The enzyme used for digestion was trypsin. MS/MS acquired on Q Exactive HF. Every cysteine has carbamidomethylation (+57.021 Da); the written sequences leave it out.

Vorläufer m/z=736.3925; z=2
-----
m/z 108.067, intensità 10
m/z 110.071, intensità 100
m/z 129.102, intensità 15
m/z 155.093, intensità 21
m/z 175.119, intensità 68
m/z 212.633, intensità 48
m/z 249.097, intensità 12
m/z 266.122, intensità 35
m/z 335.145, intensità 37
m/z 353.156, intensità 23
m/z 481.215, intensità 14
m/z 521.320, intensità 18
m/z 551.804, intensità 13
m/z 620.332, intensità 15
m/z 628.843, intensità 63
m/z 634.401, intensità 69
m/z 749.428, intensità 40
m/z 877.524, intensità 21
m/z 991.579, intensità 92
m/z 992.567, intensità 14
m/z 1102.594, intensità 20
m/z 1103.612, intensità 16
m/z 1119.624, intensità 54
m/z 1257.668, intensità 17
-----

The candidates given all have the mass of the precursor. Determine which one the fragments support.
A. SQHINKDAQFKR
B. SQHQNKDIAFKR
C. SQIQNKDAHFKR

B

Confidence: confident
Matched peaks: immonium H 110.071, y5 634.401, y1 175.119, y10++ 628.843, y9 1119.624, y6 749.428, b3-H2O 335.145, int. QH 266.122, b3 353.156, y7 877.524, y9-NH3 1102.594, y4 521.320, y10-NH3++ 620.332, b4 481.215, y9-NH3++ 551.804